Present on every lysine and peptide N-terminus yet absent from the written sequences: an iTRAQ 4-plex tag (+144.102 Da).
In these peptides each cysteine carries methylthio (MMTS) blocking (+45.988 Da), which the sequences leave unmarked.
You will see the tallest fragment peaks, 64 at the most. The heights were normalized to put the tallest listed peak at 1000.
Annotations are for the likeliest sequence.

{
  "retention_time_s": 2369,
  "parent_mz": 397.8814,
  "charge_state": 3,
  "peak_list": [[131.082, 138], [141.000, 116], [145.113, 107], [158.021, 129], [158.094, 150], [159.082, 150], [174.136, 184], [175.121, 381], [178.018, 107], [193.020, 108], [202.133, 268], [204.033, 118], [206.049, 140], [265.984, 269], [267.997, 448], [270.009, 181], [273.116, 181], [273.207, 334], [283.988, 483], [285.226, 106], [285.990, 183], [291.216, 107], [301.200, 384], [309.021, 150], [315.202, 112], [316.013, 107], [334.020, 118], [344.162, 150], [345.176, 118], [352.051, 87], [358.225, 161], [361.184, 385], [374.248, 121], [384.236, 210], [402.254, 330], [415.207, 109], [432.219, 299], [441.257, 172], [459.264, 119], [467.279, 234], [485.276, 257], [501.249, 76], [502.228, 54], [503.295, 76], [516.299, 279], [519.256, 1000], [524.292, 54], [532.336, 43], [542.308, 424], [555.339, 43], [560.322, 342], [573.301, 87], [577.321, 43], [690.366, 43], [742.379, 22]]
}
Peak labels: 175.121 = y1+ +R | 361.184 = y3+ +AD | 432.219 = y4+ +A | 519.256 = y5+ +S | 345.176 = y7++ +GI | 202.133 = b1+ +G | 301.200 = b2+ +V | 402.254 = b3+ +T | 503.295 = b4+ +T | 560.322 = b5+ +G | 158.094 = y1-NH3+ | 273.116 = y2-NH3+ | 344.162 = y3-NH3+ | 501.249 = y5-H2O+ | 502.228 = y5-NH3+ | 384.236 = b3-H2O+ | 485.276 = b4-H2O+ | 542.308 = b5-H2O+ | 174.136 = a1+ | 273.207 = a2+ | 374.248 = a3+
Best candidate: GVTTGISAADR
Assignment confidence: 99%
Modified residues: only the fixed ones; Monoisotopic mass: 1190.6377 Da; Mass error: -12.8 ppm; Cleavages seen: 9 of 10; Protein: 3,4-dihydroxy-2-butanone 4-phosphate synthase (ribB, A0A2W1KJP2); Order taken from the database: A9-D10

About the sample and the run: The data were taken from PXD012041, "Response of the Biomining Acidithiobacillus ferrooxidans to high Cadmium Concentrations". The sample originates from Acidithiobacillus ferrooxidans ATCC 53993. Conditions of this sample: strain: ATCC 53993; material: cells; itraq mix: control (114), adapted to 100 mM CdSO4 (115), 60 min shock in 75 mM CdSO4 (116). The digestion used trypsin. Note that the instrument was TripleTOF 5600.